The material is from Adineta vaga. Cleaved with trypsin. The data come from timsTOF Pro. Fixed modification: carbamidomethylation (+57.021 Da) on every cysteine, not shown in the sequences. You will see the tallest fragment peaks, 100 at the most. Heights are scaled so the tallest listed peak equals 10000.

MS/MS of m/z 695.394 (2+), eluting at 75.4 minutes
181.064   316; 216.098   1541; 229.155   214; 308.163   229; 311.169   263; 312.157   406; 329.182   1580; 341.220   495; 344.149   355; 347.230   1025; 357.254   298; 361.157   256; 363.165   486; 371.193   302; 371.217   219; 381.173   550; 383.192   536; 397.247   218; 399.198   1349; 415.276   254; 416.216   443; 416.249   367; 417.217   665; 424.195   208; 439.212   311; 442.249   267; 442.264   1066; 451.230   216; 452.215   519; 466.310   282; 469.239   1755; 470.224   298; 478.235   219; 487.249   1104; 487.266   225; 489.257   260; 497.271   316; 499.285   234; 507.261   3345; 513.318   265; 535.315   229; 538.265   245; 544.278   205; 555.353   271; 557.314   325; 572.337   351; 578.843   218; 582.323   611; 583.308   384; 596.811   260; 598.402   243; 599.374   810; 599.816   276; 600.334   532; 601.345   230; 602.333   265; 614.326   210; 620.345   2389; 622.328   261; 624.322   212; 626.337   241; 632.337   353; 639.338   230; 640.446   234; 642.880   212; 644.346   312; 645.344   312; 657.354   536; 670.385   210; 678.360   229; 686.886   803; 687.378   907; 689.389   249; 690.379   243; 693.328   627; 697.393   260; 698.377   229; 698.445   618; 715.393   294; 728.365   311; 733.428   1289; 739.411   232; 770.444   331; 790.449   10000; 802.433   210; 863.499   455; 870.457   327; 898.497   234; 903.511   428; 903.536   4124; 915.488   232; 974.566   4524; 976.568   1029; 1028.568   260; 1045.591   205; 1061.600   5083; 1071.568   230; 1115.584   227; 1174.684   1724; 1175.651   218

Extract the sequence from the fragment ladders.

The precursor, m/z 695.394 with charge state 2+, has neutral mass 1388.773 Da.

y ions: C-terminus first, starting mass water plus a proton (19.018):
y? 347.230: +328.212 = a stretch of undetermined residues
y? 507.261: +160.031 = C(+57.02)
y? 620.345: +113.084 = L/I
y? 733.428: +113.083 = L/I
y? 790.449: +57.021 = G
y? 903.536: +113.087 = L/I
y? 974.566: +71.030 = A
y? 1061.600: +87.034 = S
y? 1174.684: +113.084 = L/I
The last y ion falls 215.10 short of MH+, which corresponds to a gap that may be N + T, or Q + S (this step gives no order)

The b series is read from the N-terminus and starts from a proton (1.007):
b2 216.098: +215.091 = a gap that may be N + T, or Q + S (this step gives no order)
b3 329.182: +113.084 = L/I
b4 416.216: +87.034 = S
b5 487.249: +71.033 = A
b6 600.334: +113.085 = L/I
b7 657.354: +57.020 = G
b8 770.444: +113.090 = L/I

Combined: (215.091 Da)LSALGLLC(328.212 Da). These steps give only the mass of each gap. Each L may be isoleucine.

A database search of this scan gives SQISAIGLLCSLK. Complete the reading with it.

Gap 215.091 -> SQ (215.091)
Gap 328.212 -> SLK (328.211)
The whole peptide comes to 1388.770 Da, against 1388.773 measured.

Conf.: high
Assignments: 216.098 b2; 311.169 b3-H2O; 312.157 b3-NH3; 329.182 b3; 347.230 y3; 361.157 internal-LCS; 416.216 b4; 469.239 b5-H2O; 470.224 b5-NH3; 487.249 b5; 489.257 y4-H2O; 507.261 y4; 572.337 a6; 578.843 y11-H2O++; 582.323 b6-H2O; 583.308 b6-NH3; 600.334 b6; 602.333 y5-H2O; 620.345 y5; 639.338 b7-H2O; 642.880 y12-H2O++; 657.354 b7; 686.886 precursor-NH3++; 733.428 y6; 770.444 b8; 790.449 y7; 903.536 y8; 974.566 y9; 1061.600 y10; 1174.684 y11